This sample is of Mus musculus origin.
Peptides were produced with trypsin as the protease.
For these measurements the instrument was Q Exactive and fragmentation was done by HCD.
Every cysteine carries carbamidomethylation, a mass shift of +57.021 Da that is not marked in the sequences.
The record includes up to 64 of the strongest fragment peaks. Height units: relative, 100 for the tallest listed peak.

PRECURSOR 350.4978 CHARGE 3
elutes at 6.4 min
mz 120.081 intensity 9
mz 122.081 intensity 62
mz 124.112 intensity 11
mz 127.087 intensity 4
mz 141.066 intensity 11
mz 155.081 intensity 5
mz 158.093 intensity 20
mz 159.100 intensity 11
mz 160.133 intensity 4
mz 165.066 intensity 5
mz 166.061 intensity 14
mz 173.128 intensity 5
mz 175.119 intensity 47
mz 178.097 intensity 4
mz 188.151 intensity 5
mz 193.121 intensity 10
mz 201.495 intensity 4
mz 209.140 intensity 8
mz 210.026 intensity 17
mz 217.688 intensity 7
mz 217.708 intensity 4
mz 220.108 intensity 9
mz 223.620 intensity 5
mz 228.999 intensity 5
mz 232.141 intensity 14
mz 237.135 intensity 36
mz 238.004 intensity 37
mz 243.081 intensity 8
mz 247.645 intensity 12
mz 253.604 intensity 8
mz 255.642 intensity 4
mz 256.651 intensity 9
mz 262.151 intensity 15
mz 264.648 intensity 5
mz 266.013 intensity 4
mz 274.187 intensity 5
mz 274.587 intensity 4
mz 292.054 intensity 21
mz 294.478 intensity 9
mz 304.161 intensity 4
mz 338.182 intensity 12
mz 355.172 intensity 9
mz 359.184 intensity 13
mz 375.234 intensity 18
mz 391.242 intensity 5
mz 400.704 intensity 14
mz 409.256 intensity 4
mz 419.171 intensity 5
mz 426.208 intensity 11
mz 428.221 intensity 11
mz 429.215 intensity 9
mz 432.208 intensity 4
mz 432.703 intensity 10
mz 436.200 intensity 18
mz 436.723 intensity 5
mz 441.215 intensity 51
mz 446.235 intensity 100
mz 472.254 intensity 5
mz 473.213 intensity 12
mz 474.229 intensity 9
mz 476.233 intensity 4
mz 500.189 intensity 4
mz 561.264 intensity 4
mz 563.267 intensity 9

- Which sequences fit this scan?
  NAM(ox)RDPSSR, probability 0.99

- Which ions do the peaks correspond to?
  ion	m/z
a(2)	158.093
y(1)	175.119
y(4)(2+)	223.620
y(2)	262.151
y(6)(2+)	359.184
y(7)-64(2+)	400.704
int M(ox)RD	419.171
y(4)-18	428.221
y(7)(2+)	432.703
y(4)	446.235
y(5)	561.264

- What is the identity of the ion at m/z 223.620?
  That peak, m/z 223.620, is y(4)(2+): the last 4 residues (PSSR), charge 2+.

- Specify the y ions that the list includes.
  y1, y2, y4, y5, y6 and y7.